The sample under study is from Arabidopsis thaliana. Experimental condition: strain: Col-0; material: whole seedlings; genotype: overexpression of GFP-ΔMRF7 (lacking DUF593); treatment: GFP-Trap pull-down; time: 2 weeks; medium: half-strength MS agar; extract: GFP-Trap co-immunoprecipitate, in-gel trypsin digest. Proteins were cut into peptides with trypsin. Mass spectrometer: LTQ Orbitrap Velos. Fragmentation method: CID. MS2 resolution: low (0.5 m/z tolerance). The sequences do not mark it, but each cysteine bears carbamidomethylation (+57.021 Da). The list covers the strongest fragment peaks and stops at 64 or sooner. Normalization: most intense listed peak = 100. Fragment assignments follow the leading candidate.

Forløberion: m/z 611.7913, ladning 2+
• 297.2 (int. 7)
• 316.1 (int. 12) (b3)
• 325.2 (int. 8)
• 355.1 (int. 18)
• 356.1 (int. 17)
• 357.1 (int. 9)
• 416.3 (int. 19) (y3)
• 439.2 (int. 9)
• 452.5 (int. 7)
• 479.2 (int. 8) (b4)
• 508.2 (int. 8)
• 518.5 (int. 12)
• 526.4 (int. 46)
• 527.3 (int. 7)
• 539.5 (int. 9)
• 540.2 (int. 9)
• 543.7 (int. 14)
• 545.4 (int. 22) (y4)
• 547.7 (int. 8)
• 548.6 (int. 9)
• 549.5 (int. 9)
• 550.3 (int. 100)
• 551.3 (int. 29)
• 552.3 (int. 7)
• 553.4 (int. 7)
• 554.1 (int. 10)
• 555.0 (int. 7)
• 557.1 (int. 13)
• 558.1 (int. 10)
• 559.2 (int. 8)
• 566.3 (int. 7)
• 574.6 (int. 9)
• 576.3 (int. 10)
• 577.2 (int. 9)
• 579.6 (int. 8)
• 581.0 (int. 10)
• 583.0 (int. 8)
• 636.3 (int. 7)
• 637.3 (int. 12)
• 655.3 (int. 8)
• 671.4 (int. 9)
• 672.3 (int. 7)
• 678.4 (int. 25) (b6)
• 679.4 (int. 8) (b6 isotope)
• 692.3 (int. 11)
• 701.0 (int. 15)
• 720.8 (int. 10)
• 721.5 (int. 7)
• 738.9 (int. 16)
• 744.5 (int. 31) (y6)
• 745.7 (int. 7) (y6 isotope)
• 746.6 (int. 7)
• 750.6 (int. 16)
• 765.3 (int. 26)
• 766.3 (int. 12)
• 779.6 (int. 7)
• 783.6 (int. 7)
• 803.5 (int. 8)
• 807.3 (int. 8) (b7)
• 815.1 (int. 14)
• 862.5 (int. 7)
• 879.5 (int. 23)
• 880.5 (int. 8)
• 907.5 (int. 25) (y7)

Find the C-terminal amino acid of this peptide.
Arginine, i.e. R.

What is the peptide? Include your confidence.
1. DAEYQAELQR: confident

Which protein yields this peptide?
(thale cress) hypothetical protein (AT9943_LOCUS7539, A0A7G2EAQ3), residues 251 to 260; number of other genes with the same peptide: 5.